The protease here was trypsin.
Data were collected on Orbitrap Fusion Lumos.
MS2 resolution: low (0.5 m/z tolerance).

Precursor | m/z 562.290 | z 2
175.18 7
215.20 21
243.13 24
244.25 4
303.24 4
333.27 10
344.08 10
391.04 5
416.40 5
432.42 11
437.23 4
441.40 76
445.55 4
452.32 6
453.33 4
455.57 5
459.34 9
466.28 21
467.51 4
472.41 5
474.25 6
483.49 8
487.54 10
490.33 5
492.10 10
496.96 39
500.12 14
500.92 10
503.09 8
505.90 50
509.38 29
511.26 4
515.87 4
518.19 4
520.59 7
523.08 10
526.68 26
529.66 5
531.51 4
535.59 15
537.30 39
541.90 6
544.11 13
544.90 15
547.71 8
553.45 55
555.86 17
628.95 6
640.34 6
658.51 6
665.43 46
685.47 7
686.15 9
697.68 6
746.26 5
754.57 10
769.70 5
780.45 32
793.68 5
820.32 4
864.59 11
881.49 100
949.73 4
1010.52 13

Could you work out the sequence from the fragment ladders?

The precursor ion at m/z 562.290 carries charge 2+, so its neutral mass is 1122.565 Da.

Series: y; read from: C-terminus; start: water plus a proton (19.018):
y1 175.18: +156.16 = R
y2 303.24: +128.06 = K/Q
y3 466.28: +163.04 = Y
y4 537.30: +71.02 = A
y5 665.43: +128.13 = K/Q
y6 780.45: +115.02 = D
y7 881.49: +101.04 = T
y8 1010.52: +129.03 = E
MH+ - last y ion: 113.05 = L/I

b series read N-terminus first; origin at a proton (1.007):
b2 243.13: +242.12 = a gap that could be E + L/I, or K/Q + N
b3 344.08: +100.95 = T
b4 459.34: +115.26 = D
b6 658.51: +199.17 = a gap that could be A + K/Q
Mass difference, last b ion to MH+ minus H2O: 447.05 = a gap, not read here

The match is the peptide LETDKAYQR. Its calculated mass is 1122.567 Da. The masses do not tell L from I or K from Q, so that choice is not read from the ladders.

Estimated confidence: firm, 99%
Assignments:
| m/z | ion |
|---|---|
| 175.18 | y1+ |
| 215.20 | a2+ |
| 243.13 | b2+ |
| 303.24 | y2+ |
| 333.27 | y5++ |
| 344.08 | b3+ |
| 432.42 | y7-H2O++ |
| 441.40 | y7++ |
| 459.34 | b4+ |
| 466.28 | y3+ |
| 496.96 | y8-H2O++ |
| 505.90 | y8++ |
| 537.30 | y4+ |
| 553.45 | parent-H2O++ |
| 640.34 | b6-H2O+ |
| 658.51 | b6+ |
| 665.43 | y5+ |
| 780.45 | y6+ |
| 881.49 | y7+ |
| 1010.52 | y8+ |